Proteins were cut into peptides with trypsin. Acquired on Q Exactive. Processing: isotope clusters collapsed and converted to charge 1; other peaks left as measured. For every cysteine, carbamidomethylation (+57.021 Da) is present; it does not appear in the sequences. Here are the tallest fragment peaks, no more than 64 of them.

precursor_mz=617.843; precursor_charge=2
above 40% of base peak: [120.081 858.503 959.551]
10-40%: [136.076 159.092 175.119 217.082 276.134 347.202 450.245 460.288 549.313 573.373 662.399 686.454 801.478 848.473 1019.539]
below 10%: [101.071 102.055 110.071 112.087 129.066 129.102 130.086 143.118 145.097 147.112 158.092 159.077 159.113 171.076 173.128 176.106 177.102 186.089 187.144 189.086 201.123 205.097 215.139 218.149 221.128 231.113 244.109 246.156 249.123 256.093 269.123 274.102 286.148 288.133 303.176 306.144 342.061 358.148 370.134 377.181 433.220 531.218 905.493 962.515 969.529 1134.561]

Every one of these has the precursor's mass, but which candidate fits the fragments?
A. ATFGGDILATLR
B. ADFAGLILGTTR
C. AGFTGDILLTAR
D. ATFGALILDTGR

Candidate C.

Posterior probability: 0.99
Peak annotations: 175.119 y1, 246.156 y2, 347.202 y3, 460.288 y4, 573.373 y5, 686.454 y6, 801.478 y7, 858.503 y8, 959.551 y9, 129.066 b2, 276.134 b3, 377.181 b4, 158.092 y1-NH3, 531.218 b6-H2O, 101.071 a2, 159.077 int. TG, 177.102 int. GF-CO, 187.144 int. LT-CO, 205.097 int. GF, 215.139 int. LT, 221.128 int. FT-CO, 231.113 int. FT-H2O, 249.123 int. FT, 256.093 int. TGD-H2O, 274.102 int. TGD, 288.133 int. GFT-H2O, 306.144 int. GFT, 112.087 immonium R-NH3, 120.081 immonium F